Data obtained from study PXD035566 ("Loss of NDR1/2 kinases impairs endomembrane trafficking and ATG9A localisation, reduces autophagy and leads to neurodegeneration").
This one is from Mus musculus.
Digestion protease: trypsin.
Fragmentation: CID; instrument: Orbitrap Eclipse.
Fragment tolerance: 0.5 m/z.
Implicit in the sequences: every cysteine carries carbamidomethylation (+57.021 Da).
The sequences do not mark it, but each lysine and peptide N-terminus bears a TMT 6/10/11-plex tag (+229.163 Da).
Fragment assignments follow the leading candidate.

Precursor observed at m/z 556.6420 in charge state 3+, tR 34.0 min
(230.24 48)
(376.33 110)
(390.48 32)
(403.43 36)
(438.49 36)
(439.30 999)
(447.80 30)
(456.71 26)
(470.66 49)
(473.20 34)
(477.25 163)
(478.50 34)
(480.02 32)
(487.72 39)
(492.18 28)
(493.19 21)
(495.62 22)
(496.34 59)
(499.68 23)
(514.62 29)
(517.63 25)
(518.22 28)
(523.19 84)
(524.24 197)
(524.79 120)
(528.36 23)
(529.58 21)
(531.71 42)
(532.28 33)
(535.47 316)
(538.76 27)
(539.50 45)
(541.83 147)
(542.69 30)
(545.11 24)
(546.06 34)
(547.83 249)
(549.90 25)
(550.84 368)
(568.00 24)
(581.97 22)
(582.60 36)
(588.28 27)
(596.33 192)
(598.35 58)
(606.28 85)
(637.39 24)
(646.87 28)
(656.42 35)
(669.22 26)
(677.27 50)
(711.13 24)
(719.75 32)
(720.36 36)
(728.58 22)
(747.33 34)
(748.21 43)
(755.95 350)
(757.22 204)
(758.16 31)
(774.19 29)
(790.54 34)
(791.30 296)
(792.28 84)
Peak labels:
376.33  y(1)
439.30  b(6) 2+
477.25  y(2)
523.19  b(8)-NH3 2+ or b(8)-H2O 2+
550.84  precursor-H2O 3+
596.33  b(9) 2+
606.28  y(3) or y(9) 2+
677.27  y(4)
791.30  y(5)
792.28  y(5) 13C
Sequence: ARGTFDNAETK
How sure: high
Theoretical neutral mass: 1666.9044 Da
Explained intensity: 44%
Cleavages seen: 4 of 10
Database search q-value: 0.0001
Protein: Cytoplasmic dynein 1 heavy chain 1 (Dync1h1, Q9JHU4)
Residues: 1087-1097
Species: Mus musculus
Observed mass: 1666.904 Da
Stretches of unproven order: A1-D6, A8-E9